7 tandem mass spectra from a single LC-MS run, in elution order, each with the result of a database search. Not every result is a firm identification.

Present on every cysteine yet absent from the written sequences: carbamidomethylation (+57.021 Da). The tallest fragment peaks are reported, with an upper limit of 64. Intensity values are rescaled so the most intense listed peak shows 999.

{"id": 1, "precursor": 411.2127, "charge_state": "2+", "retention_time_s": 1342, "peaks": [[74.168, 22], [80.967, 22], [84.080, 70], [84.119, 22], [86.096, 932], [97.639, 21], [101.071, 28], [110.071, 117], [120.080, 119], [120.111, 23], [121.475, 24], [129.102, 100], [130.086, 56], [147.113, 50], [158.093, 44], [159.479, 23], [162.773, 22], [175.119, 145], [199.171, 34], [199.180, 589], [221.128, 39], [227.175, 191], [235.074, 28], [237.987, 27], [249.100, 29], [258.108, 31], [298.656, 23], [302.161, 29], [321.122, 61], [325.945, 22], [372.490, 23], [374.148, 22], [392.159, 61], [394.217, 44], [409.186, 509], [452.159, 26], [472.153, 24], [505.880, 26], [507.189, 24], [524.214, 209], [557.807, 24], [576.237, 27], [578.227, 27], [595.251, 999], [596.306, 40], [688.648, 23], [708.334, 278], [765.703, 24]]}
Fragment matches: 86.096 is imm. L/I; 158.093 is y1-17; 175.119 is y1; 199.180 is a2; 227.175 is b2; 235.074 is int(AM(diox)); 258.108 is int(ADA); 321.122 is y2-17; 392.159 is y3-17; 409.186 is y3; 507.189 is y4-17; 524.214 is y4; 578.227 is y5-17; 595.251 is y5; 708.334 is y6
Assignment: LLADAM(diox)R [fairly confident]
Molecular formula: C33H60N10O12S
Share of listed intensity explained: 77%

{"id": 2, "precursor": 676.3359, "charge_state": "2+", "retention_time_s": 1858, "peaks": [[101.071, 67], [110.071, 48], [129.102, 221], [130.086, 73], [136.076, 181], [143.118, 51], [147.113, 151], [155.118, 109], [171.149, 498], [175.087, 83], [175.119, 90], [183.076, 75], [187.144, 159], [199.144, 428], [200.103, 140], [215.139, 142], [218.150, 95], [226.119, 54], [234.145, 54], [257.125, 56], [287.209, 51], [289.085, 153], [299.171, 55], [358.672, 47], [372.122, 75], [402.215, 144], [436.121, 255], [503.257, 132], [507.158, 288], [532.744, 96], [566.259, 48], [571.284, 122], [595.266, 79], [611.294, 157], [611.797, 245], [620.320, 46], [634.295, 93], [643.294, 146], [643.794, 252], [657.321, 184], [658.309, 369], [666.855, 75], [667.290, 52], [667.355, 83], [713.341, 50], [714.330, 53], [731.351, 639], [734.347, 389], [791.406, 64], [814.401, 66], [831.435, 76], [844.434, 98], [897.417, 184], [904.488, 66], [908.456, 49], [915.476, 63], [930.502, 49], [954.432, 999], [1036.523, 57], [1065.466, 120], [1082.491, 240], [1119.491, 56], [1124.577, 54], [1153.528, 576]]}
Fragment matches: 101.071 is imm. Q; 136.076 is imm. Y; 171.149 is a2; 175.119 is y1; 199.144 is b2; 257.125 is int(AQG); 299.171 is int(VAQ); 358.672 is y6-18^2; 532.744 is y9-18^2; 571.284 is y5; 734.347 is y6; 897.417 is y7; 954.432 is y8; 1065.466 is y9-17; 1082.491 is y9; 1153.528 is y10
Assignment: VVAQGYYEN(-nh3)GIR [leaning]

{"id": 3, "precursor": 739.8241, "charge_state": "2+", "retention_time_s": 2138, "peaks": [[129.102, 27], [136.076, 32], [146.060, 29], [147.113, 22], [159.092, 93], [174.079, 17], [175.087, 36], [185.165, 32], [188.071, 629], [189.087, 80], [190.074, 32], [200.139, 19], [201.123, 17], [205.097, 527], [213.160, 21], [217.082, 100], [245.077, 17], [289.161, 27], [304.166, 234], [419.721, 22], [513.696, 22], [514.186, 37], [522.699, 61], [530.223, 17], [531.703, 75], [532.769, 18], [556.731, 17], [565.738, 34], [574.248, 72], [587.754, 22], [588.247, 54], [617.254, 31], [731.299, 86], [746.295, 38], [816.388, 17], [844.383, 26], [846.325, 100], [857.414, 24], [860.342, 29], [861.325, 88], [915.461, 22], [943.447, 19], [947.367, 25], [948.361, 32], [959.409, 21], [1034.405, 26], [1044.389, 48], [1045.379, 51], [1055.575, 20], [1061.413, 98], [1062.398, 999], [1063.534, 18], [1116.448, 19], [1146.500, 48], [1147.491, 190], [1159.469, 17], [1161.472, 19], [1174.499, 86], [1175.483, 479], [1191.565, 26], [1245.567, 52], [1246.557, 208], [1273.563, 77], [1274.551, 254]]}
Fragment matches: 159.092 is imm. W; 185.165 is int(IV-28); 189.087 is a2; 205.097 is y1; 213.160 is int(IV); 217.082 is b2; 245.077 is int(ED); 304.166 is y2; 522.699 is b9-18^2; 530.223 is int(EDER); 531.703 is b9^2; 588.247 is b10^2; 617.254 is b5; 746.295 is b6; 844.383 is y7-18; 861.325 is b7; 948.361 is b8; 1034.405 is a9; 1044.389 is b9-18; 1045.379 is b9-17; 1062.398 is b9; 1147.491 is a10; 1175.483 is b10; 1246.557 is a11; 1274.551 is b11
Assignment: SEDEREN(deam)SNIVW [leaning]; alternatively SEDERENSN(deam)IVW [doubtful]

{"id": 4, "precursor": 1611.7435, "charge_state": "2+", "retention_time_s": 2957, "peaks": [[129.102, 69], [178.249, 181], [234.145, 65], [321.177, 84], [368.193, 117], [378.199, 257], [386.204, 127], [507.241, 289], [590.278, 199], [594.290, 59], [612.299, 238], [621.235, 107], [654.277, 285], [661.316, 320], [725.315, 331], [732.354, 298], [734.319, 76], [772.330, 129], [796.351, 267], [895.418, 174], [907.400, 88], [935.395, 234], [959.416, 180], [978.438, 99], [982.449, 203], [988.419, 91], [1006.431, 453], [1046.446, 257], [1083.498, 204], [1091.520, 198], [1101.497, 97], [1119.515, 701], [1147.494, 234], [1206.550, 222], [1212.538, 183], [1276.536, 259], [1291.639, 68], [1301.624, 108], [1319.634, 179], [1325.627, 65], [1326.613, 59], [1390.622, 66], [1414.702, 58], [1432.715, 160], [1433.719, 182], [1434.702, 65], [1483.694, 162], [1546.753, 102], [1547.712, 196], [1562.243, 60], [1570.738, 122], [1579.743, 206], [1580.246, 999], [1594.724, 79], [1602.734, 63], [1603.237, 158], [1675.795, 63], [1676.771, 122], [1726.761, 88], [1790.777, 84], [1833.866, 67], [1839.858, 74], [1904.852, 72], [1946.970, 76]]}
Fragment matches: 129.102 is y1-18; 234.145 is y2; 321.177 is y3; 368.193 is b4-18; 378.199 is y4; 386.204 is b4; 507.241 is y5; 590.278 is y6-64; 594.290 is b6-18; 612.299 is b6; 621.235 is int(PECYA); 654.277 is y6; 661.316 is y7-64; 725.315 is y7; 732.354 is y8-64; 734.319 is int(PECYAI); 772.330 is b7; 796.351 is y8; 895.418 is y9-64; 907.400 is a8; 935.395 is b8; 959.416 is y9; 978.438 is a9; 982.449 is y10-64; 988.419 is b9-18; 1006.431 is b9; 1046.446 is y10; 1083.498 is y11-64; 1091.520 is a10; 1101.497 is b10-18; 1119.515 is b10; 1147.494 is y11; 1206.550 is b11; 1212.538 is y12-64; 1276.536 is y12; 1291.639 is a12; 1301.624 is b12-18; 1319.634 is b12; 1325.627 is y13-64; 1414.702 is b13-18; 1432.715 is b13; 1433.719 is b13 isotope; 1483.694 is y15-64; 1546.753 is b14; 1579.743 is parent-64^2; 1602.734 is parent-18^2; 1603.237 is parent-17^2; 1675.795 is b15; 1790.777 is y17; 1833.866 is b17; 1839.858 is y18-64; 1946.970 is b18
Assignment: (+26)-KGSSPECYAISLLNEGTIETSYAAM(ox)EGSSK [fairly confident]
Share of listed intensity explained: 81%

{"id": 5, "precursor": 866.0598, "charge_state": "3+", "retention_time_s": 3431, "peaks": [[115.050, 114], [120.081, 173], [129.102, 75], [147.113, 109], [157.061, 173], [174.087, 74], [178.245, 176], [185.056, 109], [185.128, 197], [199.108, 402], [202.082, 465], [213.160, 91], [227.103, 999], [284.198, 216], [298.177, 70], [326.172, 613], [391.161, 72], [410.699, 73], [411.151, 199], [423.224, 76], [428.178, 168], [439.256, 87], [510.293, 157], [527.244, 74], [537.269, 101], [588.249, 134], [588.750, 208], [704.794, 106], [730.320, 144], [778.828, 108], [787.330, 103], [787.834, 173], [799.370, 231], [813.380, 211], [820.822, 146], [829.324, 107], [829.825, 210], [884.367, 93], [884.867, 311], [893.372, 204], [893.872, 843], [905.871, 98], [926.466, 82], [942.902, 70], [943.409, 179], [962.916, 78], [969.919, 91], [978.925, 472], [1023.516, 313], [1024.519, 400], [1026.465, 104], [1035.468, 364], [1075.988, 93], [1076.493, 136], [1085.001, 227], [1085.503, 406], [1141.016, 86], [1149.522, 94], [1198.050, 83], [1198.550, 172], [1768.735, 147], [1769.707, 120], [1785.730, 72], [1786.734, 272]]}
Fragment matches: 120.081 is imm. F; 129.102 is y1-18; 147.113 is y1; 174.087 is a2; 185.056 is b2-17; 185.128 is int(IA); 199.108 is int(PE-28); 202.082 is b2; 213.160 is int(VI); 227.103 is int(PE); 284.198 is int(VIA); 326.172 is int(PEV); 411.151 is b4-17; 423.224 is y3; 428.178 is b4; 439.256 is int(PEVI); 510.293 is int(PEVIA); 527.244 is b5; 778.828 is y12-18^2; 787.834 is y12^2; 884.867 is y14-18^2; 893.872 is y14^2; 943.409 is y15^2; 969.919 is y16-18^2; 978.925 is y16^2; 1024.519 is y8; 1026.465 is y17-18^2; 1035.468 is y17^2; 1075.988 is y18-18^2; 1076.493 is y18-17^2; 1085.001 is y18^2; 1085.503 is y18^2 isotope; 1141.016 is y19-17^2; 1149.522 is y19^2; 1198.050 is y20^2; 1198.550 is y20^2 isotope; 1768.735 is y14-18; 1769.707 is y14-17; 1786.734 is y14
Assignment: SNPEVIAVPDDYSFPLFEDFEK plus a potassium ion in place of a proton (+37.956 Da), site not determined [fairly confident]
Species: Prevotella intermedia

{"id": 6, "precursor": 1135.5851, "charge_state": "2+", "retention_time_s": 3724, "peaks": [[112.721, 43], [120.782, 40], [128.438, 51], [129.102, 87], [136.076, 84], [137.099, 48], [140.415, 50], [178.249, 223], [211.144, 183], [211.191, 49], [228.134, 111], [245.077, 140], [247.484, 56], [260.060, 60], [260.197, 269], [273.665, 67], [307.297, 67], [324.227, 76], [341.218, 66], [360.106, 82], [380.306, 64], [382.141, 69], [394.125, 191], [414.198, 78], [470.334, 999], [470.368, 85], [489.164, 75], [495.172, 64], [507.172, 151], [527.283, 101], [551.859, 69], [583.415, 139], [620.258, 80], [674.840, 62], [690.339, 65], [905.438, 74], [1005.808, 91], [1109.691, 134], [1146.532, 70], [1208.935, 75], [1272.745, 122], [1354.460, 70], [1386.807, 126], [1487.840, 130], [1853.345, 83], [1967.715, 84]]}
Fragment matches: 129.102 is y1-18; 136.076 is imm. Y; 211.144 is int(IP); 228.134 is int(IN); 245.077 is int(DE); 260.197 is y2; 324.227 is int(IIP); 341.218 is int(INI); 360.106 is int(DDE); 394.125 is b3; 414.198 is int(N(deam)AIN); 470.334 is y4; 507.172 is int(DDEF); 583.415 is y5; 1109.691 is y10; 1272.745 is y11; 1386.807 is y12; 1487.840 is y13
Assignment: YDDEFLTNYN(deam)AINIIPLLK [tentative]; alternatively YDDEFLTNYNAIN(deam)IIPLLK [tentative]

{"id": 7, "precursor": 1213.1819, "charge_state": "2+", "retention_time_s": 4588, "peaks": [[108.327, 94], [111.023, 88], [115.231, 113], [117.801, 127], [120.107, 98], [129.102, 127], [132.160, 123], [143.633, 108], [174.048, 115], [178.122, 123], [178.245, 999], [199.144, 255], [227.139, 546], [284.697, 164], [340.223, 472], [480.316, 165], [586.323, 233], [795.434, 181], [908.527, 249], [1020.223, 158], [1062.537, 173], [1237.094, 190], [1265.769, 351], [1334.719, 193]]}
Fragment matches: no assignments
Assignment: unknown

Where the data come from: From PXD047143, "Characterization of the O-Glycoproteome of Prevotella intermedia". Species sampled: Prevotella intermedia ATCC 25611 = DSM 20706. Prevotella intermedia was fractionated into membrane, soluble, detergent-extracted inner membrane and outer membrane vesicle samples to characterise its O-glycoproteome. Some membrane and vesicle samples were partially deglycosylated with trifluoromethanesulfonic acid. Proteins were separated by SDS-PAGE into 12 gel segments, digested and analysed by LC-MS/MS. Sample conditions: strain: ATCC 25611. Protease: trypsin. Acquisition instrument: Orbitrap Fusion Lumos.